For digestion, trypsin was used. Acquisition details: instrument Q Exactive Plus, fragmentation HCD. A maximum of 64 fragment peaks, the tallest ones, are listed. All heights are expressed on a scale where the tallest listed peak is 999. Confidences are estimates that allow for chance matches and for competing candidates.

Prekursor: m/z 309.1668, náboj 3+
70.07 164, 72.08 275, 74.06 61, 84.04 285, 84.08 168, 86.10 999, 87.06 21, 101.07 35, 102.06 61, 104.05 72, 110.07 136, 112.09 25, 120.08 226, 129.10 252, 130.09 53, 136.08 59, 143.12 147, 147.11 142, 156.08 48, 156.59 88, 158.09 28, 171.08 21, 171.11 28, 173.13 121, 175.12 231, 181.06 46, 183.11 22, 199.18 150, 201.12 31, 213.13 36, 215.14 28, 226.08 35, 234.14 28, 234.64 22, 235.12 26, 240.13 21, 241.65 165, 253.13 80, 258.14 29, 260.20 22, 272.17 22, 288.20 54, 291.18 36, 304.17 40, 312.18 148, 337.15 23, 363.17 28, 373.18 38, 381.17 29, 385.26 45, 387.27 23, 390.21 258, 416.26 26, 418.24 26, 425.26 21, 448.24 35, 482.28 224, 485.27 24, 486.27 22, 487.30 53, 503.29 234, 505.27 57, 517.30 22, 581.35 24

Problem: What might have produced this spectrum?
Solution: ENTVGLHR
Estimated confidence: secure, 99%

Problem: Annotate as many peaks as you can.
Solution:
m/z 72.08: imm(V)
m/z 74.06: imm(T)
m/z 84.04: imm(E-H2O)
m/z 86.10: imm(L/I)
m/z 87.06: imm(N)
m/z 102.06: a1
m/z 110.07: imm(H)
m/z 112.09: imm(R-NH3)
m/z 143.12: GL-CO internal
m/z 156.59: y2++
m/z 158.09: y1-NH3
m/z 171.11: GL internal
m/z 173.13: TV-CO internal
m/z 175.12: y1
m/z 183.11: TV-H2O internal
m/z 201.12: TV internal
m/z 213.13: y3++
m/z 226.08: b2-H2O
m/z 240.13: TVG-H2O internal
m/z 241.65: y4++
m/z 258.14: TVG internal
m/z 291.18: y5++
m/z 312.18: y2
m/z 390.21: y7-NH3++
m/z 425.26: y3
m/z 482.28: y4
m/z 581.35: y5

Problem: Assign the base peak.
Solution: m/z 86.10 = imm(L/I); the immonium ion of leucine or isoleucine.

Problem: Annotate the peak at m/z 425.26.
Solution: You are looking at y3 at m/z 425.26, which corresponds to the last 3 residues (LHR), charge 1+.

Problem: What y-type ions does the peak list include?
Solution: y1, y2, y3, y4 and y5.